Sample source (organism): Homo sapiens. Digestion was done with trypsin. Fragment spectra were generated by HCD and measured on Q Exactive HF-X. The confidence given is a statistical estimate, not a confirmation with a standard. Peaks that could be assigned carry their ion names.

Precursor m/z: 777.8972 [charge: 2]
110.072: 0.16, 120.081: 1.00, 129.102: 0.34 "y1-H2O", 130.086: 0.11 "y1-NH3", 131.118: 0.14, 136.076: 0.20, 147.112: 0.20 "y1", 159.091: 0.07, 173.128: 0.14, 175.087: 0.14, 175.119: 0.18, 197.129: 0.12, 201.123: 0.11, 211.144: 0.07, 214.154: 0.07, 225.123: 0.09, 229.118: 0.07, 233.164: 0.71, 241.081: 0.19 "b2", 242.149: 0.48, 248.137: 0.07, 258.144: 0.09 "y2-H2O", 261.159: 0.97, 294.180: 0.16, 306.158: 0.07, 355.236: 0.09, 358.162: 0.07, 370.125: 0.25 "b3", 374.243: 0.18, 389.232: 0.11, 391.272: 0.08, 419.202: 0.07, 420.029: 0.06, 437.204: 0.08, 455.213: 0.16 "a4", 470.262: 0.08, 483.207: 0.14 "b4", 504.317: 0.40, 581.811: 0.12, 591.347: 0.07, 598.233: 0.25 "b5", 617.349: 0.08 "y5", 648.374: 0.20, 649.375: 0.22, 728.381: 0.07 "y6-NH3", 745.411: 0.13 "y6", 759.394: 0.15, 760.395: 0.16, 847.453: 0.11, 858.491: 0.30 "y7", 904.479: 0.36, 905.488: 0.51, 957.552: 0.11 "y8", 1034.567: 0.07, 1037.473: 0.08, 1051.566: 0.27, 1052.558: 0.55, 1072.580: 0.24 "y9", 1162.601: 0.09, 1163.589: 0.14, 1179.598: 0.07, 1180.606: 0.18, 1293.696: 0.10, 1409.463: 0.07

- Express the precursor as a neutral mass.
  Using (m/z − 1.00728) × 2, the mass is 1553.780 Da.

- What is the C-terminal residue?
  The residue is lysine (K).

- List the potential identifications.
  (-17.03)-QEEIDVIQEVLEK
How sure: confident, 99%
Alternatives: none found

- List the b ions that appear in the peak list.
  b2, b3, b4 and b5.

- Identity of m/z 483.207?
  For m/z 483.207, the assignment is b4: the first 4 residues (QEEI), charge 1+.